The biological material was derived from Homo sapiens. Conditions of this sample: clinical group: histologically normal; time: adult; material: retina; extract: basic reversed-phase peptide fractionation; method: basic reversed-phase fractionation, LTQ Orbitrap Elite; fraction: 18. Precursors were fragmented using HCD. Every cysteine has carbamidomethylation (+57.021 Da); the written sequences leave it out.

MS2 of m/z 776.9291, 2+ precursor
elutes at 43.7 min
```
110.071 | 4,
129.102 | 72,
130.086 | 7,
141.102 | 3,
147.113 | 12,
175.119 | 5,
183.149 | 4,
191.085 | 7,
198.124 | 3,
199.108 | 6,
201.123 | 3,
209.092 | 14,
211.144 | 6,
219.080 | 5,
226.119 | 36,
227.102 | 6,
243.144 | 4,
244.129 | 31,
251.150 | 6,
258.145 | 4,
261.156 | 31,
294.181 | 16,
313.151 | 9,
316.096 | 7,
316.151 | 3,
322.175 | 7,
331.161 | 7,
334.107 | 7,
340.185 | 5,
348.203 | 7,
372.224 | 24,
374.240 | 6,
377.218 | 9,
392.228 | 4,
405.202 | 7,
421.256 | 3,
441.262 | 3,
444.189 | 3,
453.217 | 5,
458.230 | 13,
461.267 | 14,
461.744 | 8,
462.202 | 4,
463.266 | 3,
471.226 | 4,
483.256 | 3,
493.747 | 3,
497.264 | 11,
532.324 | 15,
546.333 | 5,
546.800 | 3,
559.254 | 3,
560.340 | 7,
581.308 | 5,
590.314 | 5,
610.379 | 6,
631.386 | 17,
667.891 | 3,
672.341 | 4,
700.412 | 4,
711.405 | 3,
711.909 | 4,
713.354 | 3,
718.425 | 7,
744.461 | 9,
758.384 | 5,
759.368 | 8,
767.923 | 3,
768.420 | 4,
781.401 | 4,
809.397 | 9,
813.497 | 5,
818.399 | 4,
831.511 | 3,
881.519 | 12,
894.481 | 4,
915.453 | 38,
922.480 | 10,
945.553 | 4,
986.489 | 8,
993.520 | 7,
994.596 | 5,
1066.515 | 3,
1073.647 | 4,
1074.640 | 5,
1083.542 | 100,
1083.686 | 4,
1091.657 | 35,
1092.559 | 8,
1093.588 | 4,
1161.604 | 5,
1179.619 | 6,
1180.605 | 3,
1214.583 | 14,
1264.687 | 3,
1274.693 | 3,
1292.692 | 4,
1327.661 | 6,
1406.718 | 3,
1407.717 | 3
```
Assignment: MSDKPLHLAVSLNK
P(correct): 0.99
Could also be: nothing close
Formula: C68H117N19O20S
Calculated mass: 1551.8443 Da
Mass error: -0.4 ppm
Neutral mass: 1551.844 Da
Labelled peaks: 147.113 y1 +K; 261.156 y2 +N; 374.240 y3 +L; 461.267 y4 +S; 560.340 y5 +V; 744.461 y7 +LA; 881.519 y8 +H; 441.262 y8²⁺; 994.596 y9 +L; 1091.657 y10 +P; 546.333 y10²⁺; 610.379 y11²⁺ +K; 667.891 y12²⁺ +D; 711.405 y13²⁺ +S; 219.080 b2 +MS; 334.107 b3 +D; 462.202 b4 +K; 559.254 b5 +P; 672.341 b6 +L; 809.397 b7 +H; 405.202 b7²⁺; 922.480 b8 +L; 461.744 b8²⁺; 993.520 b9 +A; 497.264 b9²⁺; 546.800 b10²⁺ +V; 1179.619 b11 +S; 590.314 b11²⁺; 1292.692 b12 +L; 129.102 y1-H2O; 130.086 y1-NH3; 243.144 y2-H2O; 244.129 y2-NH3; 1073.647 y10-H2O; 1074.640 y10-NH3; 316.096 b3-H2O; 444.189 b4-H2O; 1161.604 b11-H2O; 581.308 b11-H2O²⁺; 1274.693 b12-H2O; 191.085 a2; 781.401 a7; 894.481 a8; 767.923 p-H2O²⁺; 768.420 p-NH3²⁺; 258.145 internal AVS; 313.151 internal SDK-H2O; 331.161 internal SDK; 348.203 internal PLH; 421.256 internal HLAV; 532.324 internal PLHLA; 110.071 immonium H; 711.909 y13²⁺ iso1